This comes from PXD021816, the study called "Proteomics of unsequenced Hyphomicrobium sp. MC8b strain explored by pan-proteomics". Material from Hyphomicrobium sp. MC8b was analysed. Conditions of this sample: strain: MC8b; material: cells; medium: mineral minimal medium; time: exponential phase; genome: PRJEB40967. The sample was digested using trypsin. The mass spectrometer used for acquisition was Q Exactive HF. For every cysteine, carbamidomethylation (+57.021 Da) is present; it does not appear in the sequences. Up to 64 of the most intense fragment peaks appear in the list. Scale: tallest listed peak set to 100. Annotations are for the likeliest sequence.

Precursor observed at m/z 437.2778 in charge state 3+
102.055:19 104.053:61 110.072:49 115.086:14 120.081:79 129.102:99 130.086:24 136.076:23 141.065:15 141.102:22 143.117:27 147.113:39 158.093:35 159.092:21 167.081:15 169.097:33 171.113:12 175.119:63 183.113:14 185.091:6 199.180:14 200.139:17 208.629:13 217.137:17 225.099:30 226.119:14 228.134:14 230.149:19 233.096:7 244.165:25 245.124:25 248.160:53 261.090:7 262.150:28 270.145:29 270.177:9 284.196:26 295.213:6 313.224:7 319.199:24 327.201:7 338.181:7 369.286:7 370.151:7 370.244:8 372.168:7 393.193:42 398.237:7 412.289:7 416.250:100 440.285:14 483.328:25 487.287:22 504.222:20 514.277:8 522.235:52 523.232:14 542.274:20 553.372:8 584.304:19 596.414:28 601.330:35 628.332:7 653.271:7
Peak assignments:
m/z 147.113: y1
m/z 248.160: y2
m/z 319.199: y3
m/z 416.250: y4
m/z 208.629: y4^2
m/z 487.287: y5
m/z 601.330: y6
m/z 200.139: b2
m/z 313.224: b3
m/z 483.328: b5
m/z 596.414: b6
m/z 129.102: y1-H2O
m/z 130.086: y1-NH3
m/z 230.149: y2-H2O
m/z 398.237: y4-H2O
m/z 584.304: y6-NH3
m/z 183.113: b2-NH3
m/z 295.213: b3-H2O
m/z 270.145: PAT internal
m/z 284.196: IIG internal
m/z 412.289: KIIG internal
Proposed peptide: AKIIGLLNAPATK, possible; alternatively AKLIGLLNAPATK, possible
Observed mass: 1308.812 Da
Another precursor seems to contribute: ISHFGLMEMSR/3 at m/z 436.55, with y1 175.119, y2 262.150, b3 338.181, y3 393.193, y4 522.235, b5 542.274, y5 653.271